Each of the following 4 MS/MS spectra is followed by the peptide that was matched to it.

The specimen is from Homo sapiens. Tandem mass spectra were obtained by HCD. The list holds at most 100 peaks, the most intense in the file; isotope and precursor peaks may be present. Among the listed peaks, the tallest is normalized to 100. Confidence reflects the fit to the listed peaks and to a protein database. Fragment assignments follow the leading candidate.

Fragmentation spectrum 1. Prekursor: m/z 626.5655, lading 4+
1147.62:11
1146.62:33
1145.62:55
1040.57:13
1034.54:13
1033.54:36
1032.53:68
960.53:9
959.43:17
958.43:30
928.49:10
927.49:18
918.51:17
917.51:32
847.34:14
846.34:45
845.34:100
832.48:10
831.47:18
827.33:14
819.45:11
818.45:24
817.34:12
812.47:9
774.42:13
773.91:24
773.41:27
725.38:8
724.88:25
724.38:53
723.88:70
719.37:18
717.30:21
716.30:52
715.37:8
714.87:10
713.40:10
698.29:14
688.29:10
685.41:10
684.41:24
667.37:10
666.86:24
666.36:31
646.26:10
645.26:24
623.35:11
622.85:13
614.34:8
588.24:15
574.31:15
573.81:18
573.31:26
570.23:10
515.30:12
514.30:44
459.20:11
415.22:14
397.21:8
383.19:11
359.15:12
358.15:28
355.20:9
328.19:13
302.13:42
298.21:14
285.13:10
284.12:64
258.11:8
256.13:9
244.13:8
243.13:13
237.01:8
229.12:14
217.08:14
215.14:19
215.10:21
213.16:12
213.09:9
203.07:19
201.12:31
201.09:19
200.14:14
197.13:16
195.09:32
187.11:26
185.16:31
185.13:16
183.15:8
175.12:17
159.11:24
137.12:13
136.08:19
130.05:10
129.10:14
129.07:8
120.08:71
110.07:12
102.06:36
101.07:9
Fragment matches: int. GA-CO 101.07; imm. E 102.06; imm. H 110.07; int. GA 129.07; imm. Y 136.08; int. SV-CO 159.11; int. LV-CO 185.16; int. SV 187.11; b2 195.09; int. AE 201.09; int. LD-CO 201.12; int. DS 203.07; int. LV 213.16; int. VD 215.10; int. EL-CO 215.14; y2-H2O 217.08; int. LD 229.12; int. EL 243.13; int. EGA 258.11; int. VDS-H2O 284.12; int. VDS-H2O+i 285.13; int. VDS 302.13; int. LVD 328.19; b3 358.15; int. TEGA 359.15; int. LVDS 415.22; b4 459.20; b5-H2O 570.23; y10^2 573.31; y10^2+i 573.81; b5 588.24; y11-NH3^2 614.34; y11^2 622.85; y11^2+i 623.35; b6 645.26; b6+i 646.26; y12^2 666.36; y12^2+i 666.86; y12^2+2i 667.37; b7-H2O 698.29; y13-H2O^2 714.87; y13-H2O^2+i 715.37; b7 716.30; b7+i 717.30; y6 719.37; y13^2 723.88; y13^2+i 724.38; y13^2+2i 724.88; y13^2+3i 725.38; y14^2 773.41; y14^2+i 773.91; y14^2+2i 774.42; a8 817.34; b8-H2O 827.33; b8 845.34; b8+i 846.34; b8+2i 847.34; y8 917.51; y8+i 918.51; b9 958.43; b9+i 959.43; y9 1032.53; y9+i 1033.54; y9+2i 1034.54; y10 1145.62; y10+i 1146.62; y10+2i 1147.62
Putative peptide: GHYTEGAELVDSVLDVVRKEAES
Confidence in the match: 99%

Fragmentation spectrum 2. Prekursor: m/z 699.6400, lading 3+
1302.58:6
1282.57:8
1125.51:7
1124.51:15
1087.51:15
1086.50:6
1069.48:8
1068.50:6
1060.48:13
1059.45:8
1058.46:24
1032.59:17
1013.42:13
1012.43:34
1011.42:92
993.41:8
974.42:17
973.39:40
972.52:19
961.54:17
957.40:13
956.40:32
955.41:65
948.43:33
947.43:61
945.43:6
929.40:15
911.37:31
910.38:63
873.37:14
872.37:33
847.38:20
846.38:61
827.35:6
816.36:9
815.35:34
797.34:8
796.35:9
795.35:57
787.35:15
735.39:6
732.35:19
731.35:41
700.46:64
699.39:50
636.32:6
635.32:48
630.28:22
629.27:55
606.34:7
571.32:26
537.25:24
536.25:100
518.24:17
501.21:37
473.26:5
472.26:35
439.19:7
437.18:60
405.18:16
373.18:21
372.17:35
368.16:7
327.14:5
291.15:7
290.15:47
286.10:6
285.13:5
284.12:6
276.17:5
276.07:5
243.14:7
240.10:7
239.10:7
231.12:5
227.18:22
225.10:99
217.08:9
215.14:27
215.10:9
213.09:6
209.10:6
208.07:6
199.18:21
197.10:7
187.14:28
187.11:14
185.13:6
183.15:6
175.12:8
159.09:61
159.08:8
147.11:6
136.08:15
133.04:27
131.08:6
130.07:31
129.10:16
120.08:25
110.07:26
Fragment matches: imm. H 110.07; imm. F 120.08; int. GT-CO 131.08; imm. C(cam) 133.04; int. GT 159.08; imm. W 159.09; int. TL-CO 187.14; a2 197.10; int. TL 215.14; int. TD 217.08; b2 225.10; int. DC(+57.02) 276.07; int. HF 285.13; y2 290.15; y2+i 291.15; b3 372.17; y3-CH4SO 373.18; int. FEQ 405.18; y3 437.18; y4-CH4SO 472.26; y4-CH4SO+i 473.26; b4 501.21; y4-H2O 518.24; y4 536.25; y4+i 537.25; y5-CH4SO 571.32; b5 629.27; b5+i 630.28; y5 635.32; y5+i 636.32; y6-CH4SO 731.35; y6-CH4SO+i 732.35; a6 787.35; y6 795.35; y6+i 796.35; b6-H2O 797.34; b6 815.35; y7-CH4SO 846.38; y7-CH4SO+i 847.38; b7 872.37; b7+i 873.37; y7 910.38; y8-CH4SO 947.43; y8-CH4SO+i 948.43; b8-H2O 955.41; b8-H2O+i 956.40; b8-H2O+2i 957.40; y8-H2O 993.41; y8 1011.42; y8+i 1012.43; b9-H2O 1068.50; b9-NH3 1069.48; b9 1086.50; y9 1124.51; y9+i 1125.51; y11 1282.57; b11 1302.58
Putative peptide: SHFEQWGTLTDC(+57.02)VVM(+15.99)RD
Confidence in the match: 90%

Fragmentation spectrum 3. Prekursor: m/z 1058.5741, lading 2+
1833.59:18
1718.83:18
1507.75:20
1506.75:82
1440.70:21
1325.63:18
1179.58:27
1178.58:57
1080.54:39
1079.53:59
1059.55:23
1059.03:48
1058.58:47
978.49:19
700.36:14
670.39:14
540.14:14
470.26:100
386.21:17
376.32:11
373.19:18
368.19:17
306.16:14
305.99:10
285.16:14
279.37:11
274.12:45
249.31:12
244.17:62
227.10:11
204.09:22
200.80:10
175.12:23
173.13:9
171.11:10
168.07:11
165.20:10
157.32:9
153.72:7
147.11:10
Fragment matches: y1 147.11; int. GI 171.11; int. PE 227.10; y2 244.17; int. GIN 285.16; int. GINT 386.21; y4 470.26; y6 700.36; p^2 1058.58; y9 1079.53; y9+i 1080.54; y10 1178.58; y10+i 1179.58; y13 1506.75; y13+i 1507.75
Putative peptide: (+42.01)-LRKGINTLVTYDMVPEPK
Confidence in the match: 90%

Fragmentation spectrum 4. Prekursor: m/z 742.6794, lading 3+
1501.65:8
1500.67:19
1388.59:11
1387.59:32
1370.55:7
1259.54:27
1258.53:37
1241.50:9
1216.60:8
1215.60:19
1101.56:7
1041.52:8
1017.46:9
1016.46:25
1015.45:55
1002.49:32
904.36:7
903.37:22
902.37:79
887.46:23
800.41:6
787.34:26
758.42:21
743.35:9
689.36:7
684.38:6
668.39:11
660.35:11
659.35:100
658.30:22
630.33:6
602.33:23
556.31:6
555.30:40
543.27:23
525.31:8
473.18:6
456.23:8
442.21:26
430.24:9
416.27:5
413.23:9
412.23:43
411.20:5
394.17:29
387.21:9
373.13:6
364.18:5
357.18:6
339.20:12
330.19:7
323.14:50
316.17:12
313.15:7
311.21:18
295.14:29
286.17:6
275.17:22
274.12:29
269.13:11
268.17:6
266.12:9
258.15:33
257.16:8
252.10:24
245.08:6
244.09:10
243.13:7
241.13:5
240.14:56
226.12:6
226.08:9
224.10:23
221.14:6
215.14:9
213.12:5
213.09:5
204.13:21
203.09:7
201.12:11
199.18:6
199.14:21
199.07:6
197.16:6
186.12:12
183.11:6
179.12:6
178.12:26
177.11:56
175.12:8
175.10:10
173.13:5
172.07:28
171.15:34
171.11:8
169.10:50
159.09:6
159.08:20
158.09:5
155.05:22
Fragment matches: int. PAA 240.14; y2-H2O 257.16; y2-NH3 258.15; y2 275.17; int. PAAV 339.20; int. LEN 357.18; int. ENE 373.13; int. C(+57.02)LL 387.21; y6^2 394.17; y3 412.23; y3+i 413.23; y4 543.27; y5 658.30; y6 787.34; y7 902.37; y7+i 903.37; y8 1015.45; y8+i 1016.46; y8+2i 1017.46; y10-NH3 1241.50; y10 1258.53; y10+i 1259.54; y11-NH3 1370.55; y11 1387.59; y11+i 1388.59; y12 1500.67
Putative peptide: NPAAVC(+57.02)LLENELDEDMHQK
Confidence in the match: 99%